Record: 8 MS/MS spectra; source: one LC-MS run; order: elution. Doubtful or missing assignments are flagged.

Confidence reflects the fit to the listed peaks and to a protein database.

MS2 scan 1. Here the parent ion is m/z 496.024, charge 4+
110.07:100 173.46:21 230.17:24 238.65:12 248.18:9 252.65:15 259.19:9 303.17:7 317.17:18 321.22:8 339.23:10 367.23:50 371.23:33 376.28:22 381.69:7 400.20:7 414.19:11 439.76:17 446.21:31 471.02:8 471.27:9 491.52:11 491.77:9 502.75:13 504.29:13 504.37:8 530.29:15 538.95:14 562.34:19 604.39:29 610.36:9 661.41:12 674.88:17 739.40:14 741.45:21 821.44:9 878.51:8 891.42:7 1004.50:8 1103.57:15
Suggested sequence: [TMT6plex]-HHEEEIVHHK[Succinyl]K[TMT6plex]
Probability correct: 90%
Chemical formula: C82[13C]8H139N23[15N]2O25
Ion assignments:
| m/z | ion |
|---|---|
| 110.07 | imm. H |
| 230.17 | cleaved tag |
| 252.65 | b2++ |
| 317.17 | b3++ |
| 339.23 | a1 |
| 367.23 | b1 |
| 371.23 | y3++ |
| 376.28 | y1 |
| 381.69 | b4++ |
| 439.76 | y4++ |
| 446.21 | b5++ |
| 491.52 | precursor-H2O++++ |
| 491.77 | precursor-NH3++++ |
| 502.75 | b6++ |
| 504.29 | b2 |
| 538.95 | y10+++ |
| 604.39 | y2 |
| 610.36 | y7++ |
| 674.88 | y8++ |
| 739.40 | y9++ |
| 741.45 | y3 |
| 878.51 | y4 |
| 891.42 | b5 |
| 1004.50 | b6 |
| 1103.57 | b7 |

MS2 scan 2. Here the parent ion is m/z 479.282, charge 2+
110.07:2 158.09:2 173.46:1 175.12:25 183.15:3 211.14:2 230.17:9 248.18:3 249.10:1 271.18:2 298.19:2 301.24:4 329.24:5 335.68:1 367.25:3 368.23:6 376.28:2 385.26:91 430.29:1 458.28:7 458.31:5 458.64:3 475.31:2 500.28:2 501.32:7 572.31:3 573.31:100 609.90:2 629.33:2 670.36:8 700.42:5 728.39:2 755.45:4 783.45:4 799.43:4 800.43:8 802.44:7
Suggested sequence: no confident match

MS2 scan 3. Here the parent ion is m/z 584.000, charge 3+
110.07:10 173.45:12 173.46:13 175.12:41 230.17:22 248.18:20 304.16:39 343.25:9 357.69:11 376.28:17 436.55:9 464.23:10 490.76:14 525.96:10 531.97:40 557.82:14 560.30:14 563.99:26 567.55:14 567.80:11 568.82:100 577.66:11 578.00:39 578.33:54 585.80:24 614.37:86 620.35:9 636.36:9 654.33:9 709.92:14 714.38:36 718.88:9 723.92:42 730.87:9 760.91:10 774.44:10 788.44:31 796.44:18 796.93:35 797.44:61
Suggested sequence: unknown

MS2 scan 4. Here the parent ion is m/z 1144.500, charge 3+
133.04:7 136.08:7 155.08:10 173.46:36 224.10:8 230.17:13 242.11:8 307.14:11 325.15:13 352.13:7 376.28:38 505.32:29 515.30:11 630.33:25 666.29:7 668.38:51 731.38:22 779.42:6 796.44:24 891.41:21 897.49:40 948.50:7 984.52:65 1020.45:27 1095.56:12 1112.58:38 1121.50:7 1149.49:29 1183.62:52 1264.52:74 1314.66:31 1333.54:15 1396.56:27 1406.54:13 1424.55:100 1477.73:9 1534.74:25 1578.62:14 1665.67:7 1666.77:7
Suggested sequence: [TMT6plex]-GK[Succinyl]DTC[Carbamidomethyl]EEDC[Carbamidomethyl]PGSTMGYMAQSTQYEK[TMT6plex]
Probability correct: 90%
Chemical formula: C135[13C]8H221N33[15N]2O54S4
Ion assignments:
| m/z | ion |
|---|---|
| 133.04 | imm. C(cam) |
| 136.08 | imm. Y |
| 155.08 | int. PG |
| 224.10 | int. PGS-H2O |
| 230.17 | cleaved tag |
| 242.11 | int. PGS |
| 352.13 | int. MGY |
| 376.28 | y1 |
| 505.32 | y2 |
| 515.30 | b2 |
| 630.33 | b3 |
| 668.38 | y3 |
| 731.38 | b4 |
| 779.42 | y4-NH3 |
| 796.44 | y4 |
| 891.41 | b5 |
| 897.49 | y5 |
| 984.52 | y6 |
| 1020.45 | b6 |
| 1095.56 | y7-NH3 |
| 1112.58 | y7 |
| 1121.50 | a7 |
| 1149.49 | b7 |
| 1183.62 | y8 |
| 1264.52 | b8 |
| 1314.66 | y9 |
| 1396.56 | a9 |
| 1406.54 | b9-H2O |
| 1424.55 | b9 |
| 1477.73 | y10 |
| 1534.74 | y11 |
| 1578.62 | b11 |
| 1665.67 | b12 |

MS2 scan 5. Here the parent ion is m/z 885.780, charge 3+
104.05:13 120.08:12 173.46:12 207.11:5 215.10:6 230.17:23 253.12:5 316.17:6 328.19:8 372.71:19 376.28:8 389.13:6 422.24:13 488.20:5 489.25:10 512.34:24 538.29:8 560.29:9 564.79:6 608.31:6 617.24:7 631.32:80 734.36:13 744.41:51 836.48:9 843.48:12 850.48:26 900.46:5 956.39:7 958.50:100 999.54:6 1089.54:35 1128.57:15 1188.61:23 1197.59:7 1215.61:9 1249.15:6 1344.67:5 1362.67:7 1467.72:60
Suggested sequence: [TMT6plex]-SGDAAIVDMVPGK[TMT6plex]PMC[Carbamidomethyl]VESFS
Probability correct: 99%
Chemical formula: C109[13C]8H189N25[15N]2O36S3
Ion assignments:
| m/z | ion |
|---|---|
| 104.05 | imm. M |
| 120.08 | imm. F |
| 215.10 | int. VD |
| 230.17 | cleaved tag |
| 253.12 | y2 |
| 328.19 | int. IVD |
| 488.20 | int. PMC[Carbamidomethyl]V |
| 489.25 | b3 |
| 512.34 | int. PGK[TMT6plex] |
| 560.29 | b4 |
| 617.24 | int. PMC[Carbamidomethyl]VE |
| 631.32 | b5 |
| 734.36 | y11++ |
| 744.41 | b6 |
| 843.48 | b7 |
| 850.48 | b13++ |
| 900.46 | int. PGK[TMT6plex]PMC[Carbamidomethyl] |
| 956.39 | y8 |
| 958.50 | b8 |
| 1089.54 | b9 |
| 1188.61 | b10 |
| 1467.72 | y11 |

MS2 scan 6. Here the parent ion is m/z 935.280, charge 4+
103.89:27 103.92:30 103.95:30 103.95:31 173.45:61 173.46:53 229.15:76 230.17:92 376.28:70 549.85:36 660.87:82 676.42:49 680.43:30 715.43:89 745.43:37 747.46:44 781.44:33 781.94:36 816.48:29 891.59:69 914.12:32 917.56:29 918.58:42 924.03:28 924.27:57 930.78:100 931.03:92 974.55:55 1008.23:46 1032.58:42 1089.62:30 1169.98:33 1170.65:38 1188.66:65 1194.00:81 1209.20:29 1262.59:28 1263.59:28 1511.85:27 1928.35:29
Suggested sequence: [TMT6plex]-SN[Deamidated]MATLK[TMT6plex]DQLIYNLLK[TMT6plex]EEQTPQNK[TMT6plex] picked at isotope +1
Probability correct: 75%
Not ruled out: none of these (25%)
Ion assignments:
| m/z | ion |
|---|---|
| 230.17 | cleaved tag |
| 376.28 | y1 |
| 660.87 | b8++ |
| 715.43 | y4 |
| 781.44 | b10++ |
| 781.94 | b10++ iso1 |
| 816.48 | y5 |
| 930.78 | precursor-NH3++++ |
| 931.03 | precursor-NH3++++ iso1 |
| 974.55 | b19+++ |
| 1008.23 | b20+++ |
| 1089.62 | b15++ |
| 1188.66 | b7-NH3 |
| 1209.20 | y16++ |
| 1511.85 | b20++ |

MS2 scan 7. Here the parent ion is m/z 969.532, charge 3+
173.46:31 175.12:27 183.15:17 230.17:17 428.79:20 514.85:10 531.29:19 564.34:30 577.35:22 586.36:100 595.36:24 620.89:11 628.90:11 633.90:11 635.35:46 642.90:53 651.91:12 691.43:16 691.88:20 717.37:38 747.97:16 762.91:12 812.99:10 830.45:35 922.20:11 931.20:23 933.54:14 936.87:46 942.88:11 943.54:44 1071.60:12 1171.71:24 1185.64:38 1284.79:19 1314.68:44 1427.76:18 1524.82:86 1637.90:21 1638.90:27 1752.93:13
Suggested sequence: [TMT6plex]-VK[TMT6plex]TS[Phospho]TVDLPIENQLLWQIDR
Probability correct: 75%
Not ruled out: [TMT6plex]-VK[TMT6plex]T[Phospho]STVDLPIENQLLWQIDR (20%)
The site of the modification is ambiguous.
Ion assignments for the first candidate:
| m/z | ion |
|---|---|
| 175.12 | y1 |
| 230.17 | cleaved tag |
| 428.79 | b4-H3PO4++ |
| 531.29 | y4 |
| 586.36 | b7-H3PO4++ |
| 635.35 | b7++ |
| 642.90 | b8-H3PO4++ |
| 691.43 | b9-H3PO4++ |
| 717.37 | y5 |
| 747.97 | b10-H3PO4++ |
| 762.91 | y12++ |
| 830.45 | y6 |
| 933.54 | b13-H3PO4++ |
| 936.87 | precursor-H3PO4+++ |
| 943.54 | y7 |
| 1071.60 | y8 |
| 1171.71 | b7-H3PO4 |
| 1185.64 | y9 |
| 1284.79 | b8-H3PO4 |
| 1314.68 | y10 |
| 1427.76 | y11 |
| 1524.82 | y12 |
| 1637.90 | y13 |
| 1638.90 | y13 iso1 |
| 1752.93 | y14 |

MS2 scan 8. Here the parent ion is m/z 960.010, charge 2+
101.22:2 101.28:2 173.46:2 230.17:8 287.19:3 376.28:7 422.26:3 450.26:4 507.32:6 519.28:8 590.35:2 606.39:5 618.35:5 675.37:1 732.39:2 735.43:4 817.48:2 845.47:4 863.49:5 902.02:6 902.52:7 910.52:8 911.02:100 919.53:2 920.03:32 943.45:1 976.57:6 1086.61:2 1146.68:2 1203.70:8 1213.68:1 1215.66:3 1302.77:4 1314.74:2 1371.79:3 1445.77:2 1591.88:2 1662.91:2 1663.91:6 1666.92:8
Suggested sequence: [TMT6plex]-GYS[Phospho]VGGLLQEVMK[TMT6plex]
Probability correct: 99%
Chemical formula: C77[13C]8H142N17[15N]2O26PS
Ion assignments:
| m/z | ion |
|---|---|
| 230.17 | cleaved tag |
| 287.19 | b1 |
| 376.28 | y1 |
| 422.26 | a2 |
| 450.26 | b2 |
| 507.32 | y2 |
| 519.28 | b3-H3PO4 |
| 606.39 | y3 |
| 618.35 | b4-H3PO4 |
| 675.37 | b5-H3PO4 |
| 732.39 | b6-H3PO4 |
| 735.43 | y4 |
| 845.47 | b7-H3PO4 |
| 863.49 | y5 |
| 911.02 | precursor-H3PO4++ |
| 943.45 | b7 |
| 976.57 | y6 |
| 1086.61 | b9-H3PO4 |
| 1146.68 | y8 |
| 1203.70 | y9 |
| 1215.66 | b10-H3PO4 |
| 1302.77 | y10 |
| 1314.74 | b11-H3PO4 |
| 1371.79 | y11-H3PO4 |
| 1445.77 | b12-H3PO4 |

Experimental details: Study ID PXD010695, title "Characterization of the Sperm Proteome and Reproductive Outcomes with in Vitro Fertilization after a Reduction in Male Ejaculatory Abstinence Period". Species of origin: Homo sapiens. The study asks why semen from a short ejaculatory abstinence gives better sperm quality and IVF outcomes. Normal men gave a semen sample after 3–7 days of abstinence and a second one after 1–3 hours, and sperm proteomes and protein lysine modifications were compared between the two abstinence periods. The digesting enzyme was trypsin. Instrument: Orbitrap Fusion; fragmentation: HCD.